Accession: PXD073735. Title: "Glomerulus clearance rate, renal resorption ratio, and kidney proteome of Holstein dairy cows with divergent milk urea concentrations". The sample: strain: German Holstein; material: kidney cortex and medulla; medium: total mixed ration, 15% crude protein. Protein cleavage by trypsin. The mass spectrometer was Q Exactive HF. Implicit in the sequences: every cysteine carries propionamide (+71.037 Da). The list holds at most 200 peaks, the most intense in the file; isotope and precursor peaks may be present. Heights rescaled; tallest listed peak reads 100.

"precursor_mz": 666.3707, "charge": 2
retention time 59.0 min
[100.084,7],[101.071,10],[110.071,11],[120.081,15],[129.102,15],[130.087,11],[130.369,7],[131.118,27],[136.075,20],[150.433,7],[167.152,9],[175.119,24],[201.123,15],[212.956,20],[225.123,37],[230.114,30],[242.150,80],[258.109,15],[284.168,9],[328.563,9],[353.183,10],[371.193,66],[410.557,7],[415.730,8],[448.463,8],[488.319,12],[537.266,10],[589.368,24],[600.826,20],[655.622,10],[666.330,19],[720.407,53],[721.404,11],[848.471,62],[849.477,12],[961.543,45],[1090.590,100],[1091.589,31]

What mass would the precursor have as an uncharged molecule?
1330.727 Da, which is the difference m/z − 1.00728 multiplied by 2.

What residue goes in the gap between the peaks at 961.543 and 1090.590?
The two peaks differ by 129.047; this matches glutamate (E), residue mass 129.043.

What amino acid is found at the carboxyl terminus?
R (arginine).

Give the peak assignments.
101.071 imm Q, 175.119 y1, 201.123 int. TV, 225.123 b2-NH3, 230.114 int. QE-CO, 242.150 b2, 258.109 int. QE, 353.183 b3-H2O, 371.193 b3, 415.730 y7-H2O^2, 488.319 y4, 589.368 y5, 600.826 y10-H2O^2, 720.407 y6, 721.404 y6 iso1, 848.471 y7, 849.477 y7 iso1, 961.543 y8, 1090.590 y9, 1091.589 y9 iso1

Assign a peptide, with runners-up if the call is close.
IQELQMTTVLR
Confidence: 0.99

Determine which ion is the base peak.
At m/z 1090.590 the ion is y9, which denotes the last 9 residues (ELQMTTVLR), charge 1+.

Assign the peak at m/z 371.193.
m/z 371.193 is identified as b3, representing the first 3 residues (IQE), charge 1+.

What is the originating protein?
Threonine synthase-like 2 (THNSL2, A0AAA9S0R8), residues 186 to 196.